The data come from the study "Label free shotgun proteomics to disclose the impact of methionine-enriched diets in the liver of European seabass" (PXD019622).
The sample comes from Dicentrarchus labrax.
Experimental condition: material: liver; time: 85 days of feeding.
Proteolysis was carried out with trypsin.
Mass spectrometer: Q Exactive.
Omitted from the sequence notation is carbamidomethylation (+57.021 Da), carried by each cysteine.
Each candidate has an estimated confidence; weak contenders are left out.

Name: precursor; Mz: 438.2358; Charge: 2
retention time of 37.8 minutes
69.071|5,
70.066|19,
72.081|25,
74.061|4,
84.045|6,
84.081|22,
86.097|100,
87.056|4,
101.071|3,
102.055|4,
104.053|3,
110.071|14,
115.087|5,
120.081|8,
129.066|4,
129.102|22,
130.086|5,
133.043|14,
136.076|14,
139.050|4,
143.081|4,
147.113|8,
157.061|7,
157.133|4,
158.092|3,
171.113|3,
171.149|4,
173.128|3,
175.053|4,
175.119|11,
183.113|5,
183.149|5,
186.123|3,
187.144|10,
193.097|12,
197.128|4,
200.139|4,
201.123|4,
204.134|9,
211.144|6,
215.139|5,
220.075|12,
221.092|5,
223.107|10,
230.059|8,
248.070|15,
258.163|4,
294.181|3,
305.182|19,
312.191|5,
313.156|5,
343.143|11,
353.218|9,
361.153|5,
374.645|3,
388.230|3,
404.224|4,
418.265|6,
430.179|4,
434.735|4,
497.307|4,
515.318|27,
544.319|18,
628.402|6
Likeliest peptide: CSLPLTGK
Chance of being right: 0.99
Modifications: only the fixed ones
Elemental formula: C37H66N10O12S
Monoisotopic mass: 874.4582 Da
Mass error: -1.4 ppm
Intensity explained: 62%
Bond coverage: 6 of 7
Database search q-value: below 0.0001
Source protein: Succinyl-CoA:3-ketoacid-coenzyme A transferase (oxct1a, A0A8C4H571)
Location: 468-475
Observed mass: 874.457 Da
Residues the ladder does not order: C1-S2
Matched peaks:
86.097,imm(L/I)
515.318,y(5)
129.102,y(1)-H2O
84.081,imm(K-NH3)
70.066,imm(P)
305.182,y(3)
248.070,b(2)
133.043,a(1)
220.075,a(2)
343.143,b(3)-H2O
187.144,internal LT-CO
204.134,y(2)
147.113,y(1)
230.059,b(2)-H2O
211.144,internal LP
418.265,y(4)
628.402,y(6)
312.191,internal PLT
215.139,internal LT
130.086,y(1)-NH3
361.153,b(3)
183.149,internal LP-CO
197.128,internal LT-H2O
497.307,y(5)-H2O
74.061,imm(T)
258.163,y(5)++
201.123,y(4)-NH3++
294.181,internal PLT-H2O
186.123,y(2)-H2O